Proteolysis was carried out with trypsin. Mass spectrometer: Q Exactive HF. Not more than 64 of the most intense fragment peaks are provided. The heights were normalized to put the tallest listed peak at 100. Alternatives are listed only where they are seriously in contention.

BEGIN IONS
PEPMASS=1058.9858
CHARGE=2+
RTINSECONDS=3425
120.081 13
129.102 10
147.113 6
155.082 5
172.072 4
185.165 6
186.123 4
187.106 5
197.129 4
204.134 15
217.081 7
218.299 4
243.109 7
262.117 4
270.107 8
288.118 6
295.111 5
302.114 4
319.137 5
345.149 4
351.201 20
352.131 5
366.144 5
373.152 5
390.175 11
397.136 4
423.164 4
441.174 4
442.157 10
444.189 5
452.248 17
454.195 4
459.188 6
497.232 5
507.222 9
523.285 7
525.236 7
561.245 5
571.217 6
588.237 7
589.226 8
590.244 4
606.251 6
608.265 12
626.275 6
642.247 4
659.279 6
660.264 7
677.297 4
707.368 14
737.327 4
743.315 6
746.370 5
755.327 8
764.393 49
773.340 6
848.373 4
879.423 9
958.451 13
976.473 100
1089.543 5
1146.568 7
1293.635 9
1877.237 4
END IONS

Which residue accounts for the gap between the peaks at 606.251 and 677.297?
It works out to 71.046, which fits alanine (A) (residue mass 71.037).

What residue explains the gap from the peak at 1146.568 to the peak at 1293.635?
The step is 147.067; phenylalanine (F) has residue mass 147.068 and matches it.

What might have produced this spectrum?
TDAGNFAM[Oxidation]FGIPDGPSATFGK
Conf.: very strong, 99%
Other possibilities: -

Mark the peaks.
120.081 [immonium F], 129.102 [y1-H2O], 147.113 [y1], 155.082 [internal GP], 172.072 [internal GN], 186.123 [y2-H2O], 187.106 [y2-NH3], 204.134 [y2], 217.081 [b2], 243.109 [internal AGN], 262.117 [internal NF], 270.107 [b3-H2O], 288.118 [b3], 295.111 [internal M[Oxidation]F], 319.137 [internal GNF], 351.201 [y3], 352.131 [internal M[Oxidation]FG], 366.144 [internal FAM[Oxidation]], 390.175 [internal AGNF], 441.174 [b5-H2O], 442.157 [b5-NH3], 452.248 [y4], 454.195 [internal PDGPS], 459.188 [b5], 523.285 [y5], 588.237 [b6-H2O], 589.226 [b6-NH3], 606.251 [b6], 659.279 [b7-H2O], 660.264 [b7-NH3], 677.297 [b7], 707.368 [y7], 746.370 [y8-H2O], 764.393 [y8], 879.423 [y9], 958.451 [y10-H2O], 976.473 [y10], 1089.543 [y11], 1146.568 [y12], 1293.635 [y13]